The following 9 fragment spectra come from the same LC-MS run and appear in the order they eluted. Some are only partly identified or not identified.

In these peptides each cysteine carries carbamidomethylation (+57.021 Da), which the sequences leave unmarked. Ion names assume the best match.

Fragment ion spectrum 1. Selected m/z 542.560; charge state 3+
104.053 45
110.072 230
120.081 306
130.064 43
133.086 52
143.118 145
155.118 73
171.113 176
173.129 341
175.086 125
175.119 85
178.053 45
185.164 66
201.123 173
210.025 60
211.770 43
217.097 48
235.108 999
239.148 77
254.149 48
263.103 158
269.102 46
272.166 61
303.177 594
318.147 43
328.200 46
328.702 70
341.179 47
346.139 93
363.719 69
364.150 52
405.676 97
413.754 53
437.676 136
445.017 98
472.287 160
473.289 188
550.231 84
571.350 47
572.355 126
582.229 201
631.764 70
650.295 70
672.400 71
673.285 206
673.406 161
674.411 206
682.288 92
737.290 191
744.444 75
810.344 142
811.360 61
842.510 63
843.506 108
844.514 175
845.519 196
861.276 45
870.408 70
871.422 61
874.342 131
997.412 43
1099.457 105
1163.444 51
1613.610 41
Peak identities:
175.119 y1
303.177 y2
737.290 y6
874.342 y7
437.676 y7^2
1163.444 y10
582.229 y10^2
631.764 y11^2
682.288 y12^2
263.103 b2
364.150 b3
810.344 y7-64
405.676 y7-64^2
1099.457 y10-64
550.231 y10-64^2
673.285 y12-18^2
346.139 b3-18
235.108 a2
173.129 internal-TV-28
201.123 internal-TV
104.053 imm M
110.072 imm H
120.081 imm F
Candidate peptides:
#1 DFTVSAMHGDM(ox)DQR: 99%

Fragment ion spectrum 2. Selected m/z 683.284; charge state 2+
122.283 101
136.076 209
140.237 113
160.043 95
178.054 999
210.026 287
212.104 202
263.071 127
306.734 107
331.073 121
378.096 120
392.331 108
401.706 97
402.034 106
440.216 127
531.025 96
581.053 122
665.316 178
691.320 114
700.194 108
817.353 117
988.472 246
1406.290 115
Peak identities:
988.472 y8
263.071 b2
378.096 b3
Candidate peptides:
#1 M(ox)DDPTVNWDEK: 60%

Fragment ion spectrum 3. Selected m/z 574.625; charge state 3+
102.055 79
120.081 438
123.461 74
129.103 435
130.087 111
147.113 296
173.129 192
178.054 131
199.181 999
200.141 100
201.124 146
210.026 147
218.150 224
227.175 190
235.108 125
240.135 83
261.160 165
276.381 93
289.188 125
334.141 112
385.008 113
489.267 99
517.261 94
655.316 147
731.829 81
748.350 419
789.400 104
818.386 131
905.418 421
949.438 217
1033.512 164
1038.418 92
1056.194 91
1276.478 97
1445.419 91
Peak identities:
147.113 y1
218.150 y2
289.188 y3
489.267 y5
818.386 y8
905.418 y9
655.316 y12^2
748.350 y14^2
227.175 b2
1033.512 b9
517.261 b9^2
129.103 y1-18
130.087 y1-17
200.141 y2-18
201.124 y2-17
199.181 a2
334.141 internal-ADF
102.055 imm E
120.081 imm F
Candidate peptides:
#1 LIADFEKSEAEAEAAK: 99%

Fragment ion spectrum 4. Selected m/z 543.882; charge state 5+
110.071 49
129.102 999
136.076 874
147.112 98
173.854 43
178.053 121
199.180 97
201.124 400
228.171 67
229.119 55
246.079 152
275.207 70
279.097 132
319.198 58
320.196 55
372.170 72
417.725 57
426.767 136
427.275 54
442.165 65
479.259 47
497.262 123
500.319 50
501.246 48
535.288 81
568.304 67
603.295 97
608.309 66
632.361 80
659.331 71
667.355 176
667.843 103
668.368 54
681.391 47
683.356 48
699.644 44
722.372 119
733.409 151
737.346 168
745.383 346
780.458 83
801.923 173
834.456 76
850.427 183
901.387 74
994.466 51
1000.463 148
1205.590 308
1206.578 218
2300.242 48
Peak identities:
147.112 y1
275.207 y2
632.361 y5
733.409 y6
834.456 y7
417.725 y7^2
1205.590 y10
603.295 y10^2
667.355 y11^2
745.383 y13^2
497.262 y13^3
801.923 y14^2
228.171 b2
722.372 b6
1000.463 b8
129.102 y1-18
683.356 b12-17^2
201.124 internal-DI-28
229.119 internal-DI
279.097 internal-YD
136.076 imm Y
Candidate peptides:
#1 VKETTYYDILGVKPNCTTDELKK: 99%

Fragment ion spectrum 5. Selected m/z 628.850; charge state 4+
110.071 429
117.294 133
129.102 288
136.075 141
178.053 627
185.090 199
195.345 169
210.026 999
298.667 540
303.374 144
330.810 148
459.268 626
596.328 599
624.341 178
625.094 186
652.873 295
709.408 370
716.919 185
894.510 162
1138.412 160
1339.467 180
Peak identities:
459.268 y4
596.328 y5
298.667 y5^2
709.408 y6
652.873 y12^2
716.919 y13^2
624.341 precursor-18^4
185.090 internal-PS
110.071 imm H
Candidate peptides:
#1 QTTSNLGHLQKPSVQALIHGLNR: 60%

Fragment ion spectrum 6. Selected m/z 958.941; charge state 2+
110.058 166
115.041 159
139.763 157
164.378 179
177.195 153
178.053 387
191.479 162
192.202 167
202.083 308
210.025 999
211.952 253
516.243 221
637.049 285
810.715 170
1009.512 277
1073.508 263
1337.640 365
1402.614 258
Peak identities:
1073.508 y9
202.083 b2
516.243 b5
1337.640 y12-64
Candidate peptides:
#1 NSTNVEQAFM(ox)TM(ox)AAEIK: 60%

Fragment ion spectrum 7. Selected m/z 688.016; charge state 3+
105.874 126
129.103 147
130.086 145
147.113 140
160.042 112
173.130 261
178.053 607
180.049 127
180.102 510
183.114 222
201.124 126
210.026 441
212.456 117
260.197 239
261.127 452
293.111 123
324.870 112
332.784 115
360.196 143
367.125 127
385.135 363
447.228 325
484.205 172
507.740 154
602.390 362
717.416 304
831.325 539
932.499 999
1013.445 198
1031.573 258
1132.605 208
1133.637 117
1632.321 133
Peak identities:
147.113 y1
260.197 y2
602.390 y6
717.416 y7
932.499 y9
1031.573 y10
261.127 b2
360.196 b3
447.228 b4
129.103 y1-18
130.086 y1-17
173.130 internal-VT-28
183.114 internal-VT-18
201.124 internal-VT
385.135 internal-PDGD
484.205 internal-PDGDV
Candidate peptides:
#1 LM(ox)VSPDGDVTVTNDGATILK: 99%

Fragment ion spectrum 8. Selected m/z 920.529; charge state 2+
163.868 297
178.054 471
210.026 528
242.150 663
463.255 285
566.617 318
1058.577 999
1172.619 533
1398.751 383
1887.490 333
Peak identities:
463.255 y4
1058.577 y10
1172.619 y11
242.150 b2
Candidate peptides:
#1 IQTVLINPNIATVQTSK: 90%

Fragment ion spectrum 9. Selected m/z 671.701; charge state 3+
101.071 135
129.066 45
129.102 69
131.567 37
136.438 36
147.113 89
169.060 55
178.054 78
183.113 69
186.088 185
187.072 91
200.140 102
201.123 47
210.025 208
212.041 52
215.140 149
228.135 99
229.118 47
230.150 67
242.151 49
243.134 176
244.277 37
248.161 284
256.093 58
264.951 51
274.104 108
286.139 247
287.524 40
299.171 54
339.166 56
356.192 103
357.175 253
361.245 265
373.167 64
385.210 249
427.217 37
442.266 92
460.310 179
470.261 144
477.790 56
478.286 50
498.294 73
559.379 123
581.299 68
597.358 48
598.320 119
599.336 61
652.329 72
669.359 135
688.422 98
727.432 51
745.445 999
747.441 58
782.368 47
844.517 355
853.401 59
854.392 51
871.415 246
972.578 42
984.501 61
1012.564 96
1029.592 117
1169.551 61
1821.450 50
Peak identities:
147.113 y1
248.161 y2
361.245 y3
460.310 y4
559.379 y5
688.422 y6
745.445 y7
844.517 y8
972.578 y9
1029.592 y10
243.134 b2
357.175 b3
470.261 b4
598.320 b5
669.359 b6
871.415 b8
984.501 b9
129.102 y1-18
230.150 y2-18
727.432 y7-18
477.790 y9-18^2
1012.564 y10-17
339.166 b3-18
581.299 b5-17
652.329 b6-17
853.401 b8-18
854.392 b8-17
215.140 a2
442.266 a4
169.060 internal-GE-18
186.088 internal-GQ
187.072 internal-GE
200.140 internal-NL-28
201.123 internal-DL-28
228.135 internal-NL
229.118 internal-DL
242.151 internal-LQ
256.093 internal-ASD-18
274.104 internal-ASD
286.139 internal-DLG
299.171 internal-LGQ
356.192 internal-NLQ
385.210 internal-VGEV
101.071 imm Q
Candidate peptides:
#1 LENLQASDLGQVGEVVITK: 99%

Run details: The proteins had been digested by trypsin. Fragmentation: HCD; instrument: Q Exactive.